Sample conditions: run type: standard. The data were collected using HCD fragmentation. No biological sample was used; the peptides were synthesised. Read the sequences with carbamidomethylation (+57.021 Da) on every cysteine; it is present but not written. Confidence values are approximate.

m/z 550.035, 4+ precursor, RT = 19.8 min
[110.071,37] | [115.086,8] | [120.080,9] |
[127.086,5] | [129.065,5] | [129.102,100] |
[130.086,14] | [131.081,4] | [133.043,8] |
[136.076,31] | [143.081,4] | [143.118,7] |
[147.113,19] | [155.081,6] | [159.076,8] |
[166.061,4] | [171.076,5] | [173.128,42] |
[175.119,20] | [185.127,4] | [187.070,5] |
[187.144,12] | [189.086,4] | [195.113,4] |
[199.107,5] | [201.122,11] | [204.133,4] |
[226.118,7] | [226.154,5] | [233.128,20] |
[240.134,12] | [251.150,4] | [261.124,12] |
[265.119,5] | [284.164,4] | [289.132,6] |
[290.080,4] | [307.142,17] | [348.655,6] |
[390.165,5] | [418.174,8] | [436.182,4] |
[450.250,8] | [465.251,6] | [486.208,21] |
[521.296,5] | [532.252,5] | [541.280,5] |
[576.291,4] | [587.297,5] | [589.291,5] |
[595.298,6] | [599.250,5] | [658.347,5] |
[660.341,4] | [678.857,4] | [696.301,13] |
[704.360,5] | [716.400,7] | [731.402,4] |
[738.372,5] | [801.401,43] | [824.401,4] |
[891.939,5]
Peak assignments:
m/z 147.113: y1 +K
m/z 307.142: y2 +C
m/z 436.182: y3 +E
m/z 599.250: y4 +Y
m/z 696.301: y5 +P
m/z 348.655: y5 2+
m/z 824.401: y6 +K
m/z 891.939: y14 2+
m/z 201.122: b2 +SL
m/z 129.102: y1-H2O
m/z 130.086: y1-NH3
m/z 289.132: y2-H2O
m/z 418.174: y3-H2O
m/z 284.164: b3-H2O
m/z 678.857: b12-NH3 2+
m/z 173.128: a2
m/z 390.165: internal PYE
m/z 110.071: immonium H
m/z 133.043: immonium C(cam)
m/z 136.076: immonium Y
Potential peptides:
#1 SLTLHQRIHTGEKPYECK (prob. 90%)
Formula: C95H153N29O29S | Calculated mass: 2196.1110 Da | Cleavages seen: 8 of 17 | Residues the ladder does not order: S1-L2, T3-L4, H5-E12